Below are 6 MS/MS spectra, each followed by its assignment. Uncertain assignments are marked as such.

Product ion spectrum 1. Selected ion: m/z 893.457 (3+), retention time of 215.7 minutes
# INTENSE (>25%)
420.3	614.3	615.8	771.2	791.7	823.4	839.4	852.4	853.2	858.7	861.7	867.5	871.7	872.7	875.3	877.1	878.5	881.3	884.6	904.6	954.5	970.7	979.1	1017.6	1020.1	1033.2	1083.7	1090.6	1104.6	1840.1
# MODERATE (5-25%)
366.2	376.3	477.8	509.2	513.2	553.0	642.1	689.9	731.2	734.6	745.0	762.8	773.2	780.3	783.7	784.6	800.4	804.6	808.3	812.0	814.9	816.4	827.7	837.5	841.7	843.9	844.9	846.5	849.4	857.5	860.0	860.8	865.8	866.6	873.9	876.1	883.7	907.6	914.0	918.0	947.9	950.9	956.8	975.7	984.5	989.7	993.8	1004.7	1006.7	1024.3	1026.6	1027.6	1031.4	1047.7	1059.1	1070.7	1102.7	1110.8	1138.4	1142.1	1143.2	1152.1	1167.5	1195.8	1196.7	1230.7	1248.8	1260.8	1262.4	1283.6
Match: (tmt)-LFETALLSSGFSLEDPQTHSNR [firm]
Modifications: a TMT 6/10/11-plex tag on the N-terminus; Share of listed intensity explained: 27%; Bonds covered: 13 of 21; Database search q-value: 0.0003; Order not shown by the fragments: L1-A5, S9-G10, L13-E14, P16-Q17, N21-R22
Ions assigned: y7 839.4 | b6 904.6 | b5 791.7 | b18++ or y9 1083.7 | b7 1017.6 | b15 1840.1 | y8 954.5 | y7++ 420.3 | b8 1104.6 | b17++ 1033.2 | y5 614.3 | y3 376.3 | b19++ 1152.1 | y4 513.2 | b17-H2O++ 1024.3 | y12+++ or y8++ 477.8 | y11 1283.6 | y10 1196.7 | b20++ 1195.8 | b10 1248.8

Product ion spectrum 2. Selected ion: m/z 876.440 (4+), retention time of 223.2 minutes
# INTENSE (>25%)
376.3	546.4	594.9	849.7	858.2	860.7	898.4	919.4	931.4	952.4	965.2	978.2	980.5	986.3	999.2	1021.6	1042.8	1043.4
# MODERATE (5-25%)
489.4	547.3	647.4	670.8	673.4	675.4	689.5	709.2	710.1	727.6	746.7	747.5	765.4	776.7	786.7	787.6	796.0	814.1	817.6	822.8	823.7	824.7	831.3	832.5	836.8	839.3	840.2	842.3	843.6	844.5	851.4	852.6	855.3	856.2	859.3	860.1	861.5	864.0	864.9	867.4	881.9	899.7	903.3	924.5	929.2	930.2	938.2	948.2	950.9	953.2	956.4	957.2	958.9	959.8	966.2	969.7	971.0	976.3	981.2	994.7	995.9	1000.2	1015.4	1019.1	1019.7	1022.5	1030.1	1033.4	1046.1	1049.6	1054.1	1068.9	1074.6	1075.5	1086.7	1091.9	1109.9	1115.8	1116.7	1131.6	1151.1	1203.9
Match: (tmt)-YLM(ox)GNNSSEDSFLTANTVQPLAETGLQLSR with an M+1 precursor [tentative]
Ions assigned: y16++ 849.7 | y15++ 814.1 | y18++ or y9-H2O 956.4 | b17++ 1046.1 | y8 903.3 | y6 673.4 | y19++ 1030.1

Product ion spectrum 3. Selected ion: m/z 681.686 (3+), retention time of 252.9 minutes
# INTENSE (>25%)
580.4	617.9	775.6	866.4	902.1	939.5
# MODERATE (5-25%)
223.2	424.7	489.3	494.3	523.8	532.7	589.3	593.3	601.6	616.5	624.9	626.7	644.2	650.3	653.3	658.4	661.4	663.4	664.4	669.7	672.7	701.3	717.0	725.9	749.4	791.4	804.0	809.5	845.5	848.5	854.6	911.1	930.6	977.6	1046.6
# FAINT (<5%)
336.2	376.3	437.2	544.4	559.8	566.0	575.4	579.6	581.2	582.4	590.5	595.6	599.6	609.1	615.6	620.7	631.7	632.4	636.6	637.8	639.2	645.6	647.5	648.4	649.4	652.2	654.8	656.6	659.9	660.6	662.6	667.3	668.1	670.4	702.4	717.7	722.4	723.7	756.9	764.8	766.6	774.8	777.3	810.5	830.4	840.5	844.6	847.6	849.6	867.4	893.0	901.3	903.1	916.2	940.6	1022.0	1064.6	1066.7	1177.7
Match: (tmt)-SADFVVESIGSEVGTLGF [good]
Modifications: a TMT 6/10/11-plex tag on the N-terminus; Share of listed intensity explained: 68%; Bonds covered: 14 of 17; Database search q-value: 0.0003; Protein: Filamin B (Flnb, A0A0G2JXT8); Protein positions: 567-584; Order not shown by the fragments: S1-F4
Ions assigned: b16-H2O++ 902.1 | b9-H2O++ 580.4 | b17++ 939.5 | b13++ 775.6 | b10++ 617.9 | y9 866.4 | b15++ 854.6 | b12-H2O++ 717.0 | b9++ 589.3 | b14++ 804.0 | b16++ 911.1 | b17-H2O++ 930.6 | b6 848.5 | y6 593.3 | b11++ 661.4 | y5 494.3 | b7++ 489.3 | y2 223.2 | b15-H2O++ 845.5 | y8 809.5 | b8-H2O 1046.6 | b5 749.4 | b4 650.3 | y8-H2O 791.4 | b7 977.6 | y9 13C 867.4 | b9 1177.7 | y4 437.2 | y7 722.4 | y6-H2O 575.4 | y3 336.2 | y8 13C 810.5 | b4-H2O 632.4 | b8 1064.6 | b6 13C 849.6

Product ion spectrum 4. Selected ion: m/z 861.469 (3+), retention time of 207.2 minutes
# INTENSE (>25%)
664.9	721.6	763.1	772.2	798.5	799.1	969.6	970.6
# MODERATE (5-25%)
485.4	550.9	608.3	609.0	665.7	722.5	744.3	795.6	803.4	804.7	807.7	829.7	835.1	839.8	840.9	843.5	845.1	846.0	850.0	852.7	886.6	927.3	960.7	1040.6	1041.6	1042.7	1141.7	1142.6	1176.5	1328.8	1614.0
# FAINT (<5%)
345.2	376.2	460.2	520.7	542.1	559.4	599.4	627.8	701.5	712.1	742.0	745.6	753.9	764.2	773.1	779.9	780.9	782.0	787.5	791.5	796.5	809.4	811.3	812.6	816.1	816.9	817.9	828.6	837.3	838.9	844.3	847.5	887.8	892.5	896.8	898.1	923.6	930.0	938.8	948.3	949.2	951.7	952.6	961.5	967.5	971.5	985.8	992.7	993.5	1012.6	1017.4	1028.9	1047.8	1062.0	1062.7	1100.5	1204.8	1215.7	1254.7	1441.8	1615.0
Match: (tmt)-QTEIGQTLDLITAPQGQVDLGR [firm]
Modifications: a TMT 6/10/11-plex tag on the N-terminus; Share of listed intensity explained: 55%; Bonds covered: 10 of 21; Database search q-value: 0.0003; Order not shown by the fragments: Q1-I4, G5-Q6, P14-Q17, V18-R22
Ions assigned: y9 969.6 | y15++ 798.5 | b11++ 721.6 | y9 13C 970.6 | b12-H2O++ 763.1 | b12++ 772.2 | b10++ 664.9 | y10 1040.6 | y11 1141.7 | b9++ 608.3 | y10 13C 1041.6 | y9++ 485.4 | y11 13C 1142.6 | b6 886.6 | b13 1614.0 | b10 1328.8 | b9 1215.7 | b6 13C 887.8 | b13 13C 1615.0 | b4 701.5 | y14++ 742.0 | b11 1441.8 | b17++ 1012.6 | y5 559.4

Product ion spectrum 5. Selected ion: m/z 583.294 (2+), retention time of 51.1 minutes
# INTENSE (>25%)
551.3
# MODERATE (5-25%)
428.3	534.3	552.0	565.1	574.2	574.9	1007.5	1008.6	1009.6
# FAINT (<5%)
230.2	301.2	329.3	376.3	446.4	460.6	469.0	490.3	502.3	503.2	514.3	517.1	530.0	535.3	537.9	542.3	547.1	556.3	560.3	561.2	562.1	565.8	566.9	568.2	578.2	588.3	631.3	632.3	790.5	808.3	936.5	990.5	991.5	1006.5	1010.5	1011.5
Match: (tmt)-SGVDM(ox)NAAR [speculative]
Ions assigned: parent-H2O++ 574.2 | y5 578.2 | b4 588.3 | y5-NH3 561.2 | b8 991.5

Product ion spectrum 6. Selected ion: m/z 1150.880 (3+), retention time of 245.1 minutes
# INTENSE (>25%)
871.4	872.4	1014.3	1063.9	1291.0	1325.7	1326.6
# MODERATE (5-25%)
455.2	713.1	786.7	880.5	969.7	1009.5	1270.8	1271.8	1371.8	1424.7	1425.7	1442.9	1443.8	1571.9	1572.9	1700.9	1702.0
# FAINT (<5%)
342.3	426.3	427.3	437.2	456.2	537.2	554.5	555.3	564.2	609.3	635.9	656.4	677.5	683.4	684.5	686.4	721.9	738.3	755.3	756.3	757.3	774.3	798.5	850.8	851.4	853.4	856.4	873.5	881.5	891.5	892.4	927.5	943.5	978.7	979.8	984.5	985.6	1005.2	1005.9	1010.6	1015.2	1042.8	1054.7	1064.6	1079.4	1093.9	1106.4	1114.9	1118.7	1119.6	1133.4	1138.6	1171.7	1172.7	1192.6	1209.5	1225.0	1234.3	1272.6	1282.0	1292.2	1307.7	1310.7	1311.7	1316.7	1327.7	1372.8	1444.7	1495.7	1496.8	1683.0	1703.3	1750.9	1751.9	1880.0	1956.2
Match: (tmt)-LGLGIDEDEVTAEEPSAAVPDEIPPLEGDED [firm]
Modifications: a TMT 6/10/11-plex tag on the N-terminus; Share of listed intensity explained: 79%; Bonds covered: 15 of 30; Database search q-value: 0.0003; Order not shown by the fragments: L1-I5, E7-D8, P15-A17, P20-E22, L26-D31
Ions assigned: y8 871.4 | y12 1325.7 | b19++ 1063.9 | b23++ 1291.0 | b18++ 1014.3 | y12 13C 1326.6 | y8 13C 872.4 | b14 1700.9 | b10 1270.8 | b14 13C 1702.0 | b13 1571.9 | b12 1442.9 | b17-H2O++ 969.7 | y13 1424.7 | b11 1371.8 | b12-H2O++ 713.1 | b10 13C 1271.8 | y13 13C 1425.7 | b13 13C 1572.9 | b12 13C 1443.8 | y17 13C 1751.9 | y17 1750.9 | y14 1495.7 | b8 1042.8 | b9 1171.7 | b17++ 978.7 | b5 683.4 | b11 13C 1372.8 | y6 677.5 | y9 984.5 | b22++ 1234.3 | b19-H2O++ 1054.7 | y8-H2O 853.4 | y14 13C 1496.8 | b6 798.5 | b9 13C 1172.7 | y9 13C 985.6

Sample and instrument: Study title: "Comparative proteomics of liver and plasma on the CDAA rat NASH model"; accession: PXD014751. Sample from Rattus norvegicus. The sample: strain: Han Wistar (RjHan:WI); time: 12 weeks on diet; diet: CDAA and CSAA animals mixed in one TMT plex. Digest: trypsin. Which instrument and fragmentation? Orbitrap Fusion Lumos and CID. Fragments were measured at unit resolution, so match them within 0.5 m/z.